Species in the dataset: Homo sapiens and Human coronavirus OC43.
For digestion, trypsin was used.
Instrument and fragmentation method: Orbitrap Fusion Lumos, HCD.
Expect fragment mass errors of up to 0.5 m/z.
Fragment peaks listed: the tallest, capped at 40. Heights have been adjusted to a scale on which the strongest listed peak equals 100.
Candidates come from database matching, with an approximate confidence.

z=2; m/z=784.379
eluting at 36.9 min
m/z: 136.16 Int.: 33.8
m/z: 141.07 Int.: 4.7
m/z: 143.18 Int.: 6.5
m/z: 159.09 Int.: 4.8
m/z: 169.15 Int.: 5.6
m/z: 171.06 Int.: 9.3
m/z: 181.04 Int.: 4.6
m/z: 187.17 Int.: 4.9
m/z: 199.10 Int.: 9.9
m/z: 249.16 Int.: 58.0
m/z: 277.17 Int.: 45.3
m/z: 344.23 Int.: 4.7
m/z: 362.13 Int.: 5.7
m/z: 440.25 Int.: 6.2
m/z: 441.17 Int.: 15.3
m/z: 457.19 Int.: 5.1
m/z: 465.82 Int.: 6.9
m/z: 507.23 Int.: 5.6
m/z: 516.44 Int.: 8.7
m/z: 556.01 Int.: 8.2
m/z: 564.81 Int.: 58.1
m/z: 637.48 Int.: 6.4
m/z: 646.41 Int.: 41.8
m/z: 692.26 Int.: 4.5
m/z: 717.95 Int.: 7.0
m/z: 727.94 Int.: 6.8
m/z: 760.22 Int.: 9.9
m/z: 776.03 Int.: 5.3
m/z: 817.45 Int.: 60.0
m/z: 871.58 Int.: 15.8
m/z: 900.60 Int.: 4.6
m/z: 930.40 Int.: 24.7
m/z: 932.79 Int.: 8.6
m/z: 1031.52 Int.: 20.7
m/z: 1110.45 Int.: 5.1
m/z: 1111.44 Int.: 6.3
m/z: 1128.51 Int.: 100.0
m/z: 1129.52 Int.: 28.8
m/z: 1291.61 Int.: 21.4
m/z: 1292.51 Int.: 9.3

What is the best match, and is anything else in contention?
1. YIYPTIGGFDHER: 99%

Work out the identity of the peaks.
441.17 [y(3)], 760.22 [y(6)], 817.45 [y(7)], 930.40 [y(8)], 465.82 [y(8)²⁺], 1031.52 [y(9)], 516.44 [y(9)²⁺], 1128.51 [y(10)], 564.81 [y(10)²⁺], 1291.61 [y(11)], 646.41 [y(11)²⁺], 277.17 [b(2)], 440.25 [b(3)], 507.23 [y(9)-H2O²⁺], 1111.44 [y(10)-NH3], 637.48 [y(11)-H2O²⁺], 249.16 [a(2)], 1129.52 [y(10) M+1], 1292.51 [y(11) M+1]

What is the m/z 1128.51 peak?
Peak m/z 1128.51 -> y(10): the last 10 residues (PTIGGFDHER), charge 1+.

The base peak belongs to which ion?
mz=1128.51; ion=y(10); description=the last 10 residues (PTIGGFDHER), charge 1+

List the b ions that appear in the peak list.
b2 and b3.

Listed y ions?
y3, y6, y7, y8, y9, y10 and y11.